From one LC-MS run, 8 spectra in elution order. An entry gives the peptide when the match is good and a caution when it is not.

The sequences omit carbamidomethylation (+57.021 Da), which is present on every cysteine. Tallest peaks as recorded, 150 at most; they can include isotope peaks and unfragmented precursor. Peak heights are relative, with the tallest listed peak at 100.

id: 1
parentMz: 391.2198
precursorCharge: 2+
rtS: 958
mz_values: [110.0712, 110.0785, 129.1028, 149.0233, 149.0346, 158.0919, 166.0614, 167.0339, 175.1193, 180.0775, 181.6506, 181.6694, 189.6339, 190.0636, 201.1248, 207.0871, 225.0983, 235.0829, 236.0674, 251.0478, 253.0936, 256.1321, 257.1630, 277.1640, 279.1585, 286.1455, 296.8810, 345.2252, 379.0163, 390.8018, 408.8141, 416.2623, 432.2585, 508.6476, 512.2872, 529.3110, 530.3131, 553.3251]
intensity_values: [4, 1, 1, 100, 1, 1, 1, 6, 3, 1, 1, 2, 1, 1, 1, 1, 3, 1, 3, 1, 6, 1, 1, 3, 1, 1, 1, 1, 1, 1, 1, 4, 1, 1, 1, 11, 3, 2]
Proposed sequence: VEHAVAR
Probability correct: 90%
Precursor error: +1.0 ppm; Share of listed intensity explained: 11%; Bond coverage: 4 of 6; Observed mass: 780.425 Da
Fragment annotation: imm(H) (110.07); y1-NH3 (158.09); y1 (175.12); a2 (201.12); y5(2+) (277.16); y3 (345.23); y4 (416.26); y5 (553.33)

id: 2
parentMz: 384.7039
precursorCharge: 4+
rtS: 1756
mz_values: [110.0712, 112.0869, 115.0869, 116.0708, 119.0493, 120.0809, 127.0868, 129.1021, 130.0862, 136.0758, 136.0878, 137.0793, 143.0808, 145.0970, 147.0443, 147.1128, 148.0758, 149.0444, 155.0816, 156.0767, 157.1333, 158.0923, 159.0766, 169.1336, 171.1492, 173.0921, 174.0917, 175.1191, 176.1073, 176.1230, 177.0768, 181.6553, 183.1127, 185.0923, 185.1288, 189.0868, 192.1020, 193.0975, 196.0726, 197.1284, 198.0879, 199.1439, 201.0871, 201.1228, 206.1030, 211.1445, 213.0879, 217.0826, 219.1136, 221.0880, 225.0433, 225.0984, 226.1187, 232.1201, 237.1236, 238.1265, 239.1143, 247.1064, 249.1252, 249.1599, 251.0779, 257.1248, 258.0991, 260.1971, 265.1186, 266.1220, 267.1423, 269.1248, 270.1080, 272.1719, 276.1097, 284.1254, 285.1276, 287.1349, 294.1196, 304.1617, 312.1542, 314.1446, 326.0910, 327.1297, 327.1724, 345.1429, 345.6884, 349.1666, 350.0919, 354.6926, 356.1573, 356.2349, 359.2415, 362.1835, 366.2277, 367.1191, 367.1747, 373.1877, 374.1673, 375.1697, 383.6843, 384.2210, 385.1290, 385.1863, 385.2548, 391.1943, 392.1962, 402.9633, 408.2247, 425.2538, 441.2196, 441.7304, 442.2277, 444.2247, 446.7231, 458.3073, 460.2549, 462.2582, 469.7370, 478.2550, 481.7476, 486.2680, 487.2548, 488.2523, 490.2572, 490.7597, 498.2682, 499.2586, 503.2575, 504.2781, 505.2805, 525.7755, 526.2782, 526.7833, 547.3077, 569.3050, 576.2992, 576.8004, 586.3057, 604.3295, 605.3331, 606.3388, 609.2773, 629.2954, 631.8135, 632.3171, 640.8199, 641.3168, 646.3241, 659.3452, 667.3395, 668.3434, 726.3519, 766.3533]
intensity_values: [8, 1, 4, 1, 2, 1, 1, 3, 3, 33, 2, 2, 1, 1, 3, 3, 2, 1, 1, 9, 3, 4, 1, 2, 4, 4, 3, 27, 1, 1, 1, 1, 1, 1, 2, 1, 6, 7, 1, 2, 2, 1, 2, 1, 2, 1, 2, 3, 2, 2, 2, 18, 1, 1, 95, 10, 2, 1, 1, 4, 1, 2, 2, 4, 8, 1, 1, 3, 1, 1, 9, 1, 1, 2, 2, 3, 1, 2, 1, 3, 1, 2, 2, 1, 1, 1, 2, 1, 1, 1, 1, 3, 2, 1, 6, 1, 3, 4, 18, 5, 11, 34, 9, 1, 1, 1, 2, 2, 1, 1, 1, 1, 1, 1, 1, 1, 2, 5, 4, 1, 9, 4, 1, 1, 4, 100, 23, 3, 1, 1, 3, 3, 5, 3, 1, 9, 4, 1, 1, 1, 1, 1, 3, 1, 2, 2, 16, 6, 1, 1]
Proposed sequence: IAAETAPVHGEERR
Probability correct: 99%
Precursor error: +0.8 ppm; Share of listed intensity explained: 15%; Bond coverage: 8 of 13; Observed mass: 1534.786 Da
Fragment annotation: imm(H) (110.07); imm(R-NH3) (112.09); a2 (157.13); y1-NH3 (158.09); y1 (175.12); y1 13C (176.12); b2 (185.13); y8(3+) (327.17); y7(2+) (441.73); y7(2+) 13C (442.23); y8-NH3(2+) (481.75); y8(2+) (490.26); y8(2+) 13C (490.76); y9(2+) (525.78); y9(2+) 13C (526.28); y9(2+) 13C2 (526.78); y10(2+) (576.30); y10(2+) 13C (576.80); y5-NH3 (629.30); y11-H2O(2+) (631.81); y11-H2O(2+) 13C (632.32); y11(2+) (640.82); y11(2+) 13C (641.32); y5 (646.32); y12-H2O(2+) (667.34); y6-NH3 (766.35)

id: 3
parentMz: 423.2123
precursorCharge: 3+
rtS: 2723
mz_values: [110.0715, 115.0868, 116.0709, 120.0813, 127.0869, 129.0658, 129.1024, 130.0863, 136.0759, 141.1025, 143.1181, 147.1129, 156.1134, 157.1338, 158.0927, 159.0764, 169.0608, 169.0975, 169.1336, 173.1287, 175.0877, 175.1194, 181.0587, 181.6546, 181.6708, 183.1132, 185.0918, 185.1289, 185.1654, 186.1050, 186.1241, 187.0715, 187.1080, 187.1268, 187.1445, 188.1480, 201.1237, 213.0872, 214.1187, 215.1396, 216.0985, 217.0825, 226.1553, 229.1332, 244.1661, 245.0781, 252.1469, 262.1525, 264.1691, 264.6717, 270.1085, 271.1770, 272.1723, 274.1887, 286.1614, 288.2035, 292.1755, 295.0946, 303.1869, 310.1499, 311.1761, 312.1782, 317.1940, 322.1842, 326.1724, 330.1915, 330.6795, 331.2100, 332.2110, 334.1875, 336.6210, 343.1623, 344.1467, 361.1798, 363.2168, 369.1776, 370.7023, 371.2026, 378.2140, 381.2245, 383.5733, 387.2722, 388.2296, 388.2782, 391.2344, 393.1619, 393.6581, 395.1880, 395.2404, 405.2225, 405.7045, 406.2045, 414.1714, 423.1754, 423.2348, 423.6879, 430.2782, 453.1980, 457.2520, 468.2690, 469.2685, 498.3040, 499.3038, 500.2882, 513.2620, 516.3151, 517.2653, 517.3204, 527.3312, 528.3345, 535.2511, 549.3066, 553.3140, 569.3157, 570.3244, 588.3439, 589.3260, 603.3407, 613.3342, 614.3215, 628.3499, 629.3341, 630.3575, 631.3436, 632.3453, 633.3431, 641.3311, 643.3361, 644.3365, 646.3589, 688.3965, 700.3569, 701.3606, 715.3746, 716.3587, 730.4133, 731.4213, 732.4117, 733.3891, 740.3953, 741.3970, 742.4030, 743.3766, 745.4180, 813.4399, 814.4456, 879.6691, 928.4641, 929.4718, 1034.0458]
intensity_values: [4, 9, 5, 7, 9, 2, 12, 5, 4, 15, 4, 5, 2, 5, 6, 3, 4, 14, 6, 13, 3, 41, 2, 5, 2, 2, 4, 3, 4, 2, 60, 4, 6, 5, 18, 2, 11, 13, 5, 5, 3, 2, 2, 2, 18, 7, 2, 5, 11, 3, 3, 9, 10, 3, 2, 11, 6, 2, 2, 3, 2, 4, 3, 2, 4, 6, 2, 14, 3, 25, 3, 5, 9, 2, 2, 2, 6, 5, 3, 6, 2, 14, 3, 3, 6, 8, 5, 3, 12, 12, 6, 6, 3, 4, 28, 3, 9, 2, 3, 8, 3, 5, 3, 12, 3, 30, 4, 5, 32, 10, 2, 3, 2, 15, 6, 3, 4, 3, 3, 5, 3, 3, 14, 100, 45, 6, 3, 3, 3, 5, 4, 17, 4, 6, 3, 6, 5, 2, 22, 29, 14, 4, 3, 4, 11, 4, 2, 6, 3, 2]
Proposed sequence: AGNPDIMTGVHR
Probability correct: 90%
Precursor error: +0.9 ppm; Share of listed intensity explained: 12%; Bond coverage: 9 of 11; Observed mass: 1266.615 Da
Fragment annotation: imm(H) (110.07); b2 (129.07); y1-NH3 (158.09); y1 (175.12); y2 (312.18); y4 (468.27); y4 13C (469.27); y9(2+) (513.26); y5 (569.32); y5 13C (570.32); y6 (700.36); y6 13C (701.36); y7 (813.44); y7 13C (814.45); y8 (928.46); y8 13C (929.47)

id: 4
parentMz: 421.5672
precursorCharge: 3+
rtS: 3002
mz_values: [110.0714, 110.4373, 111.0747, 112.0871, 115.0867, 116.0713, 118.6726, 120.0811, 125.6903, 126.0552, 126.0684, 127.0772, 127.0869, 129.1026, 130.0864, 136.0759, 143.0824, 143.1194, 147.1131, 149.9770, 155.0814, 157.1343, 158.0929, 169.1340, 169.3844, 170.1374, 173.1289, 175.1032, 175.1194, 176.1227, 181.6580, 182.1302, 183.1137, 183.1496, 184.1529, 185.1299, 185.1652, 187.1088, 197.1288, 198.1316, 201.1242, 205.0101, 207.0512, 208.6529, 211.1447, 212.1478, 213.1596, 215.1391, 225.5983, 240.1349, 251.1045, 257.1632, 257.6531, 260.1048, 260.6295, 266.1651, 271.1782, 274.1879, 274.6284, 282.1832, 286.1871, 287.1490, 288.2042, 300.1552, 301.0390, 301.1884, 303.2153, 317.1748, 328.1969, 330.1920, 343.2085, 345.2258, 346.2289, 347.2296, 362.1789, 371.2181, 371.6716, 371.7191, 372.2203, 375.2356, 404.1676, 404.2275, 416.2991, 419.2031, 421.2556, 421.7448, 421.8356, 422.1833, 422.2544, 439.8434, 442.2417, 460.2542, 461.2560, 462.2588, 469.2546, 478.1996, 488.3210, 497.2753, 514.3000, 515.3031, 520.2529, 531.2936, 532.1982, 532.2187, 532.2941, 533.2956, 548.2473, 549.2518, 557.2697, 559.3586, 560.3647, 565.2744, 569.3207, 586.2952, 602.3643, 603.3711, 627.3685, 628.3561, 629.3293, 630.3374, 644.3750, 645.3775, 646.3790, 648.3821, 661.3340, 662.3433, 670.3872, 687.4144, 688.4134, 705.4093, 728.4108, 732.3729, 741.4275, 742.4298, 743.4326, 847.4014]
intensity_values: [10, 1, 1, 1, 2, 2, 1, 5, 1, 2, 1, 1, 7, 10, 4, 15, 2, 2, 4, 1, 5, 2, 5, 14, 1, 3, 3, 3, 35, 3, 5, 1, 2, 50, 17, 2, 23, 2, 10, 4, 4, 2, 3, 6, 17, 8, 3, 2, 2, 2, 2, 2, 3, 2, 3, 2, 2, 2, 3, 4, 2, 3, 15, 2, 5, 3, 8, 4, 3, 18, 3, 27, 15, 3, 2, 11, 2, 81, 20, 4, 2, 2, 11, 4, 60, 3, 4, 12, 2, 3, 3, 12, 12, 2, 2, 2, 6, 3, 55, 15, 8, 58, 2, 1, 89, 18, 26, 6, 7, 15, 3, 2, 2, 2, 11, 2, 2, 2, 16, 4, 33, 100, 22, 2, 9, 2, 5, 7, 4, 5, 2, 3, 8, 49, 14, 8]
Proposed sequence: FRDEIADLKR
Probability correct: 99%
Precursor error: +1.5 ppm; Share of listed intensity explained: 18%; Bond coverage: 7 of 9; Observed mass: 1261.680 Da
Fragment annotation: imm(R-NH3) (112.09); imm(F) (120.08); y1-NH3 (158.09); y1 (175.12); y1 13C (176.12); y3(2+) (208.65); y4-H2O(2+) (257.16); y4-NH3(2+) (257.65); y4(2+) (266.17); b4(2+) (274.63); y2-NH3 (286.19); b2-NH3 (287.15); y2 (303.22); y3 (416.30); b3 (419.20); y4-NH3 (514.30); y4-NH3 13C (515.30); a4 (520.25); b4 (548.25); b4 13C (549.25); y5 (602.36); y5 13C (603.37); b5 (661.33); b5 13C (662.34); b6 (732.37); b7 (847.40)
Likely co-fragmented peptide: VPLADAVR [z=2] - b2 (197.13); y2 (274.19); y3 (345.23); y4 (460.25); y5 (531.29); y6 (644.38); y7 (741.43)

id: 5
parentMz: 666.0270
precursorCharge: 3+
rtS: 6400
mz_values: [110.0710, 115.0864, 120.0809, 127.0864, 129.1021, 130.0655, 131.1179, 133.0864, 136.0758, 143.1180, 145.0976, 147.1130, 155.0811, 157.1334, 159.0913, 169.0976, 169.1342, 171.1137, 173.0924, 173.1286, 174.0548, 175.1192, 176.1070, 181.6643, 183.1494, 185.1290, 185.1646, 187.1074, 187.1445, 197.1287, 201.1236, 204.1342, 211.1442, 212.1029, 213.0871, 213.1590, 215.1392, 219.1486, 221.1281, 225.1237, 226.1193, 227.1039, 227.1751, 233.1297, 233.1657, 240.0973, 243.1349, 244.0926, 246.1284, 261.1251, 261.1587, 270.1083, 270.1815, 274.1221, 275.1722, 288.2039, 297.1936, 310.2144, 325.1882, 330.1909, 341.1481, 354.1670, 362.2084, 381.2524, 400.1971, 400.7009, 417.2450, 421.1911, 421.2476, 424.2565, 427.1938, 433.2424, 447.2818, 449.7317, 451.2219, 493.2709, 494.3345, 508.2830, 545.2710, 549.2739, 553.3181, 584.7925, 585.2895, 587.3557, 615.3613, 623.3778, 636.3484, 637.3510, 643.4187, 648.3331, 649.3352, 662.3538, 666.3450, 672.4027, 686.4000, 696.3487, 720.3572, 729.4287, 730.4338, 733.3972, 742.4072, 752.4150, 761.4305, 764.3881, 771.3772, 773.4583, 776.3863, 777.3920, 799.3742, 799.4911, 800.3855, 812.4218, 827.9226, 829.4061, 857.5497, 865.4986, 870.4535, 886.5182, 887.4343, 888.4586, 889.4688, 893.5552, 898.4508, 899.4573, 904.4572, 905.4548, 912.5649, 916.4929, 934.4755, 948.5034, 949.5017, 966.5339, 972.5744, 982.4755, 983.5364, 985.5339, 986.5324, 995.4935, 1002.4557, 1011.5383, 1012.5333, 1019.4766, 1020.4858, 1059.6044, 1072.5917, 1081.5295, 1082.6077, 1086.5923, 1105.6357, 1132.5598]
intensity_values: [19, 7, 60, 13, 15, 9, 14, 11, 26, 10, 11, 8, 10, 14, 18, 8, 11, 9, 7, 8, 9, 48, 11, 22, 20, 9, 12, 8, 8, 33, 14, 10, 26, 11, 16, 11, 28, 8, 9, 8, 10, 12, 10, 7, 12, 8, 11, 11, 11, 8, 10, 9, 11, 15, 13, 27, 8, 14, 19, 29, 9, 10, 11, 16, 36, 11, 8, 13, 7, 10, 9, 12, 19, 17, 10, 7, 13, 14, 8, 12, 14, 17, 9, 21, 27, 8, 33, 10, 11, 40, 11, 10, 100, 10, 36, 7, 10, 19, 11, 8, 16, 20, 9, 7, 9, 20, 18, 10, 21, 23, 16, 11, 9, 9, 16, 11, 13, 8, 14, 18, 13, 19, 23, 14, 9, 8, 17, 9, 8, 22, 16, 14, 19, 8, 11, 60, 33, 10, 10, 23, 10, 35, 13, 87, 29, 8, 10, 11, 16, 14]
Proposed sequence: RFHATGEVLPDSVVAELR
Probability correct: 90%
Precursor error: +2.7 ppm; Share of listed intensity explained: 19%; Bond coverage: 8 of 17; Observed mass: 1995.059 Da
Fragment annotation: imm(H) (110.07); imm(F) (120.08); y1 (175.12); int VVA (270.18); y2 (288.20); int VLP (310.21); b7(2+) (400.20); b7(2+) 13C (400.70); y3 (417.25); b8(2+) (449.73); y9(2+) (493.27); y5 (587.36); y7 (773.46); b8 (898.45); b8 13C (899.46); y9 (985.53); y9 13C (986.53); b9 (1011.54); b9 13C (1012.53)
Likely co-fragmented peptide: EIEPLVALIDQQSQASAGK [z=3] - y1 (147.11); y2 (204.13); b2 (243.13); y3 (275.17); y5 (433.24); y7 (648.33); y8 (776.39); y9 (904.46); y10 (1019.48); y11 (1132.56)

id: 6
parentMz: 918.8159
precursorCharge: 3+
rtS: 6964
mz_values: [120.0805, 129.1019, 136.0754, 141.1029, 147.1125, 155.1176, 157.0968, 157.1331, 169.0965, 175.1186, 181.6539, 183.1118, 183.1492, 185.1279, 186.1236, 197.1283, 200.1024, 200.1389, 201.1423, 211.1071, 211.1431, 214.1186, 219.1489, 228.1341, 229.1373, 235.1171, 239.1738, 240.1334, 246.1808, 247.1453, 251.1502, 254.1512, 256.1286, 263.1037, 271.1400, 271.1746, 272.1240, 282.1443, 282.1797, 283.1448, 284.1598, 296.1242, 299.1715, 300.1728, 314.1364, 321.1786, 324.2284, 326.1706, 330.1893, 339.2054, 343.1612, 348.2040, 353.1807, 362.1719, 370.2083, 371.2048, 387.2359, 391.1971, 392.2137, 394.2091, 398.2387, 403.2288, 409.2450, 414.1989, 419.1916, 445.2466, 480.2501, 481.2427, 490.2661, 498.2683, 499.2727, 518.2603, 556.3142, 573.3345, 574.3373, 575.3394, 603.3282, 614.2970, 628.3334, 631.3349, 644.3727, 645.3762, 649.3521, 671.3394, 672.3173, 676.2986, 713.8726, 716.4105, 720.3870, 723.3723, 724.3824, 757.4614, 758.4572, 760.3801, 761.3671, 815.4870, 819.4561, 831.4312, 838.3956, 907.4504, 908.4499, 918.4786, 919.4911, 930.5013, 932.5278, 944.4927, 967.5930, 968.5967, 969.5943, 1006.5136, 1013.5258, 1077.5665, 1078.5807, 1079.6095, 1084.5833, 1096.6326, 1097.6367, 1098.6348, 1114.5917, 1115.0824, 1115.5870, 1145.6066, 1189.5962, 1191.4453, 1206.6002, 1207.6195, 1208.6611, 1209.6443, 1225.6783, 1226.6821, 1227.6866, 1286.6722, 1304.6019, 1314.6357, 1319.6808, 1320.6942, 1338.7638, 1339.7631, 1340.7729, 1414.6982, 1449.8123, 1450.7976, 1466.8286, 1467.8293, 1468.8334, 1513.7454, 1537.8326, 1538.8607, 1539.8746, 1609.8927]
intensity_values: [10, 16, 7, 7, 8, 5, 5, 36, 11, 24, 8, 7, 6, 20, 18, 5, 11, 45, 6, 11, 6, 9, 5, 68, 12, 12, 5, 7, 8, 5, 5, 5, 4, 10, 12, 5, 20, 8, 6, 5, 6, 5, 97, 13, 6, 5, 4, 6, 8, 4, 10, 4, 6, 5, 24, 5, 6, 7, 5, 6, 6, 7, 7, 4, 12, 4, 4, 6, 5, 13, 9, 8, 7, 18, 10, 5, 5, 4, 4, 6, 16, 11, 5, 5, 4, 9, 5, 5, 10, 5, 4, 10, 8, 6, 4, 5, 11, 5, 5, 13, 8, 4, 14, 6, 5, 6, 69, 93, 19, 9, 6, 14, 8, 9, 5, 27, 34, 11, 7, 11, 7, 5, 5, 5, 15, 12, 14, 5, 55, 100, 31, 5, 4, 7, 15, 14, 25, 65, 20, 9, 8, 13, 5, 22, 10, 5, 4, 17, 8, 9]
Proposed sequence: AINVEPALSPHLVVDDAASAIDFYVK
Probability correct: 90%
Precursor error: -0.6 ppm; Share of listed intensity explained: 17%; Bond coverage: 11 of 25; Observed mass: 2753.426 Da
Fragment annotation: imm(F) (120.08); y1-H2O (129.10); imm(Y) (136.08); y1 (147.11); a2 (157.13); b2 (185.13); y2 (246.18); a3 (271.17); b3-NH3 (282.14); int PAL (282.18); b3 (299.17); b3 13C (300.17); int VEP (326.17); int NVE (343.16); int PHL (348.20); y3-NH3 (392.21); b4 (398.24); y3 (409.25); y9-H2O(2+) (498.27); y4 (556.31); int PALSPH (603.33); y5 (671.34); y9 (1013.53); y21(2+) (1114.59); y12 (1314.64); b15-H2O (1537.83)
Likely co-fragmented peptide: NLAAQIEEPILAGLIDR [z=2] - y1 (175.12); b2 (228.13); b4 (370.21); y3 (403.23); y5 (573.33); y6 (644.37); y7 (757.46); y9 (967.59); y10 (1096.63); y11 (1225.68); y12 (1338.76); y13 (1466.83)

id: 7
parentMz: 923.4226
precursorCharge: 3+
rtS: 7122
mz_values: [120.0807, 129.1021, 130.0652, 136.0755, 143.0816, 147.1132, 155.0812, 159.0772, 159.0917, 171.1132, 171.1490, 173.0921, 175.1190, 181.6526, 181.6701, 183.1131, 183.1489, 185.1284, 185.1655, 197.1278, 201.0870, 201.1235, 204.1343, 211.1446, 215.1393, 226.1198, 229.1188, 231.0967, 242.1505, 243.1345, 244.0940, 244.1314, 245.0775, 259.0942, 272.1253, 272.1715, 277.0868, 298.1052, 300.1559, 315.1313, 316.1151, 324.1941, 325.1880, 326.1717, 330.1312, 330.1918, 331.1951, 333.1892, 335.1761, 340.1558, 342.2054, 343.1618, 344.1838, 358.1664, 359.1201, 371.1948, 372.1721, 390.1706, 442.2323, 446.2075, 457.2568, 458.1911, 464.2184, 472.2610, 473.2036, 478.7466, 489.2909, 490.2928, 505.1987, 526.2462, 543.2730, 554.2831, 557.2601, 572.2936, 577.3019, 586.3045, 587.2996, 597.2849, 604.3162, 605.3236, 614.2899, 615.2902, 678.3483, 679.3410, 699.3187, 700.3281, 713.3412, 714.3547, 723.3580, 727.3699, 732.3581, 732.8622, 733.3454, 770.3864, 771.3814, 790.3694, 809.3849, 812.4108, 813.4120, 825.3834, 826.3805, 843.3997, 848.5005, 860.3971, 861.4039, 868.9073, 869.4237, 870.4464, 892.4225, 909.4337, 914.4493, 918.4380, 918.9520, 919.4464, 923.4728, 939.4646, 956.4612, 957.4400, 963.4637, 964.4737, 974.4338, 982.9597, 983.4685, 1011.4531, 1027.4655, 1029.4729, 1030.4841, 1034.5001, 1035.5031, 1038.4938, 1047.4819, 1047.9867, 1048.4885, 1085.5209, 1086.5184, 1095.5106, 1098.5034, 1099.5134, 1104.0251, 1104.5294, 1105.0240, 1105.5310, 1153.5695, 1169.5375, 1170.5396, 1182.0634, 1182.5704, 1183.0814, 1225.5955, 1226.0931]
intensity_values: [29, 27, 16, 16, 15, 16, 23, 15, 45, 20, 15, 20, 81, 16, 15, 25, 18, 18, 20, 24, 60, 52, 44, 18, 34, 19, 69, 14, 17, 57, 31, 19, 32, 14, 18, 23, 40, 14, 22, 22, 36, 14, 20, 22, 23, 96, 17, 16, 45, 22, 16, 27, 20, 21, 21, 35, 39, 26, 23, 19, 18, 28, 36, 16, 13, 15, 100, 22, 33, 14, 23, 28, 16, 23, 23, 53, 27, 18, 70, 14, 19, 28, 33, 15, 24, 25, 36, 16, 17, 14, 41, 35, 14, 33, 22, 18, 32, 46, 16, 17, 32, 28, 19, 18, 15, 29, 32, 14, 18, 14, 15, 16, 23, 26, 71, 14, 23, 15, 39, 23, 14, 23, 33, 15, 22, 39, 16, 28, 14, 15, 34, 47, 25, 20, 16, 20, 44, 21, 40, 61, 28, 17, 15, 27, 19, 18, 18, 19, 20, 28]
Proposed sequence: WANATADLLEAEADQAAAM(+15.99)MTLEMGK
Probability correct: 65%
Runners-up: WANATADLLEAEADQAAAMM(+15.99)TLEMGK [30%]
Observed mass: 2767.246 Da
Fragment annotation (best match): y1-H2O (129.10); y1 (147.11); imm(W) (159.09); y2 (204.13); y3 (335.18); b3 (372.17); y4-H2O (446.21); y4 (464.22); b5-H2O (526.25); y5 (577.30); b6-H2O (597.28); b6 (615.29); y6 (678.35); y7 (809.38); b8-H2O (825.38); b8-NH3 (826.38); b8 (843.40); y25(3+) (861.40); y8-CH4SO (892.42); b9-NH3 (939.46); y9-CH4SO (963.46); y9-CH4SO 13C (964.47); y9 (1027.47); y10-CH4SO (1034.50); y10-CH4SO 13C (1035.50); b10 (1085.52); b10 13C (1086.52); y10 (1098.50); y10 13C (1099.51); y11 (1169.54); y11 13C (1170.54)
Likely co-fragmented peptide: AAIDAGDVVVAEESGVIEEVSADYITVMHDNGTRR [z=4] - b2 (143.08); y1 (175.12); b4 (371.19); b5 (442.23); y4 (489.29); b9 (812.41)

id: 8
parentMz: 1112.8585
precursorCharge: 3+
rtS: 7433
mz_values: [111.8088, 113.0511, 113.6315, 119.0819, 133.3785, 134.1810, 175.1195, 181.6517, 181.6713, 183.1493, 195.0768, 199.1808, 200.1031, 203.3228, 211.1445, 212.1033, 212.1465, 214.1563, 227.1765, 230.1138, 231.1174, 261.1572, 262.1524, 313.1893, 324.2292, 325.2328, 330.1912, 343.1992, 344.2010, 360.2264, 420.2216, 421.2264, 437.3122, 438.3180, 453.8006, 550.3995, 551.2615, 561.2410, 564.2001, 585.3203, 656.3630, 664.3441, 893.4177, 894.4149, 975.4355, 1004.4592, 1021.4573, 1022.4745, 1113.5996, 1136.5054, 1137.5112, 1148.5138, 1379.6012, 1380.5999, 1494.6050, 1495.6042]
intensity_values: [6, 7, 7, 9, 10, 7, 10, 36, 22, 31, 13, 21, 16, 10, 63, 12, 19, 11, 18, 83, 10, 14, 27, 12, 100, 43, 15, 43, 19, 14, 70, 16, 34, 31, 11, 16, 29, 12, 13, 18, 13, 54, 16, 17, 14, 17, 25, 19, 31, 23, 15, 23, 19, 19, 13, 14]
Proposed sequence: TQLLESMTDEVAQLVLADNEDQNDLMGTSR
Probability correct: 90%
Precursor error: +1.2 ppm; Share of listed intensity explained: 49%; Bond coverage: 13 of 29; Observed mass: 3335.554 Da
Fragment annotation: y1 (175.12); int LL-CO (199.18); int AQ (200.10); b2-H2O (212.10); int LL (227.18); b2 (230.11); b2 13C (231.12); y2 (262.15); int AQL (313.19); b3 (343.20); b3 13C (344.20); y4 (420.22); y4 13C (421.23); y5 (551.26); b5 (585.32); y6 (664.34); y8 (893.42); y8 13C (894.41); y9-NH3 (1004.46); y10 (1136.51); y10 13C (1137.51); b10 (1148.51); y12 (1379.60); y12 13C (1380.60); y13 (1494.61); y13 13C (1495.60)

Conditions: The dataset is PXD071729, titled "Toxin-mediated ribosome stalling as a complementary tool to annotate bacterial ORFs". In terms of species, the sample is from Mycobacterium tuberculosis H37Rv. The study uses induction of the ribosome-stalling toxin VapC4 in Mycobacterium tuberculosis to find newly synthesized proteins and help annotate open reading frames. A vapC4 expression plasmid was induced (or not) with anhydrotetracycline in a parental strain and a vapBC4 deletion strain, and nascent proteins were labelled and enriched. The sample was digested using trypsin. Note that the instrument was Orbitrap Eclipse.